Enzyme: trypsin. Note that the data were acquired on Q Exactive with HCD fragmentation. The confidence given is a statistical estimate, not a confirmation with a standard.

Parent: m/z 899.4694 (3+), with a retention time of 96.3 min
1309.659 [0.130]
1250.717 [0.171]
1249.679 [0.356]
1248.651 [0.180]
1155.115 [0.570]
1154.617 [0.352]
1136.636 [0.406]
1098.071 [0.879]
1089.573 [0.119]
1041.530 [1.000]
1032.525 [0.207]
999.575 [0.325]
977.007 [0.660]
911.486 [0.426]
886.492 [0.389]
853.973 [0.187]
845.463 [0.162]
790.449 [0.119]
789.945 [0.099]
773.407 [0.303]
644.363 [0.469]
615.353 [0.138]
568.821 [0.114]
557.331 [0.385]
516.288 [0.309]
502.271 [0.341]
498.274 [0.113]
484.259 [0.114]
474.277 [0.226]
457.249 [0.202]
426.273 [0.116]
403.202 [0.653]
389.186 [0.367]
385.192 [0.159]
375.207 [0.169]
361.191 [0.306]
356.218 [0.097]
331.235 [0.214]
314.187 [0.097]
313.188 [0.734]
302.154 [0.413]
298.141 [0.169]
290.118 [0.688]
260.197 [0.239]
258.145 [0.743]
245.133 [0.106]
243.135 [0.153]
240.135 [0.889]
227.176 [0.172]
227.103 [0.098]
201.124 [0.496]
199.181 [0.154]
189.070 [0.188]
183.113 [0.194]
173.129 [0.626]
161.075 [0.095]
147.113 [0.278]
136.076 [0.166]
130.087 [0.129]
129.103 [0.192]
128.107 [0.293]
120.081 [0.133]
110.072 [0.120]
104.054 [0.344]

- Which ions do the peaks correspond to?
  - y1 +K, 147.113
- y2 +L, 260.197
- y3 +A, 331.235
- y5 +PE, 557.331
- y6 +S, 644.363
- y7 +E, 773.407
- y8 +I, 886.492
- y9 +L, 999.575
- y10 +H, 1136.636
- y10²⁺, 568.821
- y14²⁺, 789.945
- y15²⁺ +Q, 853.973
- y16²⁺ +D, 911.486
- y17²⁺ +M, 977.007
- y18²⁺ +E, 1041.530
- y19²⁺ +L, 1098.071
- y20²⁺ +L, 1154.617
- y22²⁺ +GM, 1248.651
- b2 +VT, 201.124
- b3 +G, 258.145
- b4 +M, 389.186
- b5 +L, 502.271
- b6 +L, 615.353
- y1-H2O, 129.103
- y1-NH3, 130.087
- y15-NH3²⁺, 845.463
- y18-H2O²⁺, 1032.525
- b2-H2O, 183.113
- b3-H2O, 240.135
- b5-H2O, 484.259
- a2, 173.129
- a4, 361.191
- a5, 474.277
- GM-CO internal, 161.075
- GM internal, 189.070
- LL-CO internal, 199.181
- PE internal, 227.103
- LL internal, 227.176
- LE internal, 243.135
- ML internal, 245.133
- TGM internal, 290.118
- PEA internal, 298.141
- GML internal, 302.154
- LLE internal, 356.218
- TGML internal, 403.202
- M immonium, 104.054
- H immonium, 110.072
- y14²⁺ isotope, 790.449
- y20²⁺ isotope, 1155.115

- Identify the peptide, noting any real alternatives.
  VTGMLLEMDQTEVLHLIESPEALK
Chance of being right: 0.99
Alternatives: none found

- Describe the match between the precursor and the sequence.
  The calculated value is m/z 899.4677, and the resulting error is +1.9 ppm.

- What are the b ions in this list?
  b2, b3, b4, b5 and b6.

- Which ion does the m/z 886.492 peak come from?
  The identity of the m/z 886.492 peak is y8: the last 8 residues (IESPEALK), charge 1+.